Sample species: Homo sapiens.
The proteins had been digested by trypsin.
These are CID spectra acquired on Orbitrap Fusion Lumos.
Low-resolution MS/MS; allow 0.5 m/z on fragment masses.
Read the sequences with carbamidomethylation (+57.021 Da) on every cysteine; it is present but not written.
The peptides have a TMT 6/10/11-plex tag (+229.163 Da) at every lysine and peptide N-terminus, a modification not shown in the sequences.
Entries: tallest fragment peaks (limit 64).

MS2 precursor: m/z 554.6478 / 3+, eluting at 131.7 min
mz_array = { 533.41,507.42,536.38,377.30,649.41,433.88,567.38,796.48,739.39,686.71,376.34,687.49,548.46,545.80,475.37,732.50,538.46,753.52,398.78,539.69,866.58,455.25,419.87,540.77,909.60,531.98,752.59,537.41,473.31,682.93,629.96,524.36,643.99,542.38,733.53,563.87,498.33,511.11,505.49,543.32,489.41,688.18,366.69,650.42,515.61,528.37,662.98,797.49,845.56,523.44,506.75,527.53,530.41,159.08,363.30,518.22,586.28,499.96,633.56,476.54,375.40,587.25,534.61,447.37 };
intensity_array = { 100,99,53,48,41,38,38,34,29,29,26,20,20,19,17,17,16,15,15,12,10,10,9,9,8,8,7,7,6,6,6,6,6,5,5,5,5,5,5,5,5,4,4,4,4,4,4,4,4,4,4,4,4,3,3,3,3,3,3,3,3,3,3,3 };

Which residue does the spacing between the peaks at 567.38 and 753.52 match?
Difference 186.14, in line with tryptophan (W) (residue mass 186.08).

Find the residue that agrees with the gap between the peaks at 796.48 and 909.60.
For a gap of 113.12, the match is leucine or isoleucine (L/I), with residue mass 113.08.

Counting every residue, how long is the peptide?
Length: 9 residues.

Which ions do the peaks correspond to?
376.34 is y1 +K | 536.38 is y2 +C | 649.41 is y3 +L | 796.48 is y4 +M[Oxidation] | 398.78 is y4(2+) | 909.60 is y5 +L | 455.25 is y5(2+) | 548.46 is y6(2+) +W | 567.38 is b3 +LSH | 753.52 is b4 +W | 377.30 is b4(2+) | 866.58 is b5 +L | 433.88 is b5(2+) | 507.42 is b6(2+) +M[Oxidation] | 563.87 is b7(2+) +L | 643.99 is b8(2+) +C | 159.08 is immonium W | 537.41 is y2+i | 650.42 is y3+i | 797.49 is y4+i

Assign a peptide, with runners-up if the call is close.
LSHWLM[Oxidation]LCK (0.99)

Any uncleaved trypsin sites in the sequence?
Missed sites: 0.

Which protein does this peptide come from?
HEAT repeat-containing protein 5B (HEATR5B, Q9P2D3), residues 1185 to 1193.

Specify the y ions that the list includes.
y1, y2, y3, y4, y5 and y6.

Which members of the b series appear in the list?
b3, b4, b5, b6, b7 and b8.